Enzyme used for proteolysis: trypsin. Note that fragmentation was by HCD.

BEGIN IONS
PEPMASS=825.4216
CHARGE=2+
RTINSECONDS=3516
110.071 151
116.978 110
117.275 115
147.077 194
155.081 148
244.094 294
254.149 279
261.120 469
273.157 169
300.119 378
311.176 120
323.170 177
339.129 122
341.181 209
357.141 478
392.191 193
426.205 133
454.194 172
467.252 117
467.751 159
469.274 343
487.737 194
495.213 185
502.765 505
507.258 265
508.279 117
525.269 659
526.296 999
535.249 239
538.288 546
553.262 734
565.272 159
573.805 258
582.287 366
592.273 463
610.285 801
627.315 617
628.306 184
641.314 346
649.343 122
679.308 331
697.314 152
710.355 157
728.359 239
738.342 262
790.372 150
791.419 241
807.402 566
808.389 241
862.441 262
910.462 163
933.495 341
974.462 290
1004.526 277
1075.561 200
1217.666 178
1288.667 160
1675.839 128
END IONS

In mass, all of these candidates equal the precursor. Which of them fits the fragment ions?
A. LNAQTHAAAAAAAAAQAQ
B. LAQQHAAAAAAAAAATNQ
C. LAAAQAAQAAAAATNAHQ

Best fit: B

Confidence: confident, 99%
Ion assignments: 147.077 = y(1); 261.120 = y(2); 649.343 = b(6); 791.419 = b(8); 862.441 = b(9); 933.495 = b(10); 467.252 = b(10)++; 1004.526 = b(11); 502.765 = b(11)++; 1075.561 = b(12); 538.288 = b(12)++; 573.805 = b(13)++; 1288.667 = b(15); 244.094 = y(2)-NH3; 628.306 = y(7)-H2O; 110.071 = immonium H